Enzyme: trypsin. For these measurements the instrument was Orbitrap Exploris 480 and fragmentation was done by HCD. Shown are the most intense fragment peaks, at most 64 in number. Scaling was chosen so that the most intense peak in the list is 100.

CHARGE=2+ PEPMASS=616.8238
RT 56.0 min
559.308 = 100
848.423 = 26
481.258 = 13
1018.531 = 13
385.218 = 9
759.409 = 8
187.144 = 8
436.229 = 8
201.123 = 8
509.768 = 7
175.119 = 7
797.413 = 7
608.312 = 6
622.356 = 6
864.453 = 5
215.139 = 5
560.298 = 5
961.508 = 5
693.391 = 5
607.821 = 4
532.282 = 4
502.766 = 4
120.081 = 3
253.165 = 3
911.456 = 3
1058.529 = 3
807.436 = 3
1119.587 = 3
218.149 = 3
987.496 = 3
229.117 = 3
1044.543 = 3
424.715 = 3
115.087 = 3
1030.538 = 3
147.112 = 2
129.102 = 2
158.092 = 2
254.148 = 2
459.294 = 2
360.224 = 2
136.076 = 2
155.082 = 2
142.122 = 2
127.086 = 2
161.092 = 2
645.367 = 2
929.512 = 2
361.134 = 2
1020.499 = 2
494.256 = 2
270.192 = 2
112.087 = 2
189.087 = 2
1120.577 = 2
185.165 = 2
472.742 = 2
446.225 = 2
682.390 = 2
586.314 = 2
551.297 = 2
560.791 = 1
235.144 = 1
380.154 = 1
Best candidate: DIRPSVEGGFR [99%]
Elemental formula: C53H85N17O17; Monoisotopic mass: 1231.6309 Da; Error: +1.7 ppm
What each peak is: 112.087 [imm R-NH3]; 120.081 [imm F]; 158.092 [y1-NH3]; 175.119 [y1]; 201.123 [a2]; 229.117 [b2]; 270.192 [int IR]; 385.218 [b3]; 424.715 [y8++]; 436.229 [y4]; 494.256 [y9-NH3++]; 502.766 [y9++]; 551.297 [b5-H2O]; 559.308 [y10++]; 607.821 [prec-H2O++]; 608.312 [prec-NH3++]; 797.413 [b7]; 848.423 [y8]; 911.456 [b9]; 987.496 [y9-NH3]; 1058.529 [b10]